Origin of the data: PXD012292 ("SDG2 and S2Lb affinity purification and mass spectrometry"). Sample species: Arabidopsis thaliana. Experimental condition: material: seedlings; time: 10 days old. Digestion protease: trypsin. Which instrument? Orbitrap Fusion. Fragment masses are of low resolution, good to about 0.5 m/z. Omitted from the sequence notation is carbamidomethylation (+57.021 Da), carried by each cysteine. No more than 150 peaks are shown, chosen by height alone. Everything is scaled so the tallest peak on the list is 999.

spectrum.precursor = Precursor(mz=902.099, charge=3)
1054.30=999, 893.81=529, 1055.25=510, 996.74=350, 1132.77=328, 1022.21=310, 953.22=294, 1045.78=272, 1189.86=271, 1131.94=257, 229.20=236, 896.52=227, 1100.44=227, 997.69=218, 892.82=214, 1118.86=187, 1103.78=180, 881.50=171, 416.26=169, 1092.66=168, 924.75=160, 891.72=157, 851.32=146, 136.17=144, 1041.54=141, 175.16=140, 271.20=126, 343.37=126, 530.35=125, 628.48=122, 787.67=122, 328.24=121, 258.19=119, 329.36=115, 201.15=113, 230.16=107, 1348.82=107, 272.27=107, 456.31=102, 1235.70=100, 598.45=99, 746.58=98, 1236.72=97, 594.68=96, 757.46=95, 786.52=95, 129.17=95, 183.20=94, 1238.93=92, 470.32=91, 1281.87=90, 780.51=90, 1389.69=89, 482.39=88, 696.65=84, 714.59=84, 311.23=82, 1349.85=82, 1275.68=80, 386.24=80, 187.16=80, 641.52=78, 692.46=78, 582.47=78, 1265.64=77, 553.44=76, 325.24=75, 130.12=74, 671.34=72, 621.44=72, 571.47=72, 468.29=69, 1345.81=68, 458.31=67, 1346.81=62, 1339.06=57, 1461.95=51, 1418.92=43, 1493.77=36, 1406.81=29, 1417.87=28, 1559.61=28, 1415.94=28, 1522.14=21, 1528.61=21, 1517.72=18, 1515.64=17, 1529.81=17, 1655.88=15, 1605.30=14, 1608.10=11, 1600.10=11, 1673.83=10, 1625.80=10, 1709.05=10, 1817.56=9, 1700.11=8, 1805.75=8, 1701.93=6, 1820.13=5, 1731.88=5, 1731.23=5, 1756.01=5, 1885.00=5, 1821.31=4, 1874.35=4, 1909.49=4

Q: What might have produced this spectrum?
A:
  IDVNGVDSGFNM[Oxidation]YLAHTGQAYFLR, 99%

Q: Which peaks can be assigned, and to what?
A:
136.17 → Imm-Y
175.16 → y1
201.15 → a2
229.20 → b2
271.20 → y2-17
328.24 → b3
482.39 → b5-17
582.47 → y10^2
598.45 → y4 or b6
780.51 → y6-17
851.32 → y14^2
896.52 → precursor-18^3
924.75 → y15^2
953.22 → y16^2
996.74 → y17^2
1054.30 → y18^2 or b20^2
1092.66 → y9
1100.44 → b11-18
1103.78 → y19^2
1131.94 → y20^2
1238.93 → y22^2